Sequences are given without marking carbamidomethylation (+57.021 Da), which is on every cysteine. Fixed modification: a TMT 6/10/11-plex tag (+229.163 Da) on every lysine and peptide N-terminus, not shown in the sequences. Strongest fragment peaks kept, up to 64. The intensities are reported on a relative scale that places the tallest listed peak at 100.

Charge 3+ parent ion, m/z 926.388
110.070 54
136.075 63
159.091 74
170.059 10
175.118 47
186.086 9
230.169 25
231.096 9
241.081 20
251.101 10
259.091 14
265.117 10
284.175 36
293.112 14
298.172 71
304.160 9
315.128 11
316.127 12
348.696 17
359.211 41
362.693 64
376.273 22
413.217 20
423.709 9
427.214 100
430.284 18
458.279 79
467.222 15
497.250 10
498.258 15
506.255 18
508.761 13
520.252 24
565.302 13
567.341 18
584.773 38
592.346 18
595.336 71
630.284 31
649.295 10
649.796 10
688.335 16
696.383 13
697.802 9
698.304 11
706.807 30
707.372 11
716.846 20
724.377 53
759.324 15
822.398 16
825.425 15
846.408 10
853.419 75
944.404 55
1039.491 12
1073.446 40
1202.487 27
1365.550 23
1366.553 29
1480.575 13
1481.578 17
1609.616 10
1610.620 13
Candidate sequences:
* EVHEEWEEDYEEGQEYYER - 99%
Chemical formula: C119[13C]4H166N27[15N]O46 | Monoisotopic mass: 2776.1616 Da | Backbone bonds with an ion: 17 of 18 | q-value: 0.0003 | Precursor neutral mass: 2776.142 Da | Order not fixed by the main ion series: G13-Q14
Ion assignments:
| m/z | ion |
|---|---|
| 427.214 | b(5) 2+ |
| 458.279 | b(2) |
| 853.419 | b(5) |
| 159.091 | imm(W) |
| 298.172 | b(3) 2+ |
| 595.336 | b(3) |
| 362.693 | b(4) 2+ |
| 136.075 | imm(Y) |
| 944.404 | y(7) |
| 110.070 | imm(H) |
| 724.377 | b(4) |
| 175.118 | y(1) |
| 359.211 | b(1) |
| 1073.446 | y(8) |
| 584.773 | b(7) 2+ |
| 630.284 | y(4) |
| 706.807 | b(9) 2+ |
| 1366.553 | y(10) M+1 |
| 1202.487 | y(9) |
| 230.169 | whole tag |
| 520.252 | b(6) 2+ |
| 1365.550 | y(10) |
| 241.081 | int. EE-H2O |
| 430.284 | a(2) |
| 567.341 | a(3) |
| 1481.578 | y(11) M+1 |
| 825.425 | a(5) |
| 759.324 | y(5) |
| 467.222 | y(3) |
| 259.091 | int. EE |
| 293.112 | int. YE |
| 1610.620 | y(12) M+1 |
| 1480.575 | y(11) |
| 696.383 | a(4) |
| 1039.491 | b(6) |
| 316.127 | int. EW |
| 698.304 | b(9)-H2O 2+ M+1 |
| 315.128 | int. EGQ |
| 649.796 | b(8) 2+ M+1 |
| 1609.616 | y(12) |
| 649.295 | b(8) 2+ |
| 265.117 | int. YE-CO |
| 186.086 | int. GQ |
| 231.096 | int. EE-CO |
| 304.160 | y(2) |
| 697.802 | b(9)-H2O 2+ |

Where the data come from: The protein sample was treated with trypsin for digestion. Spectra were acquired by HCD fragmentation.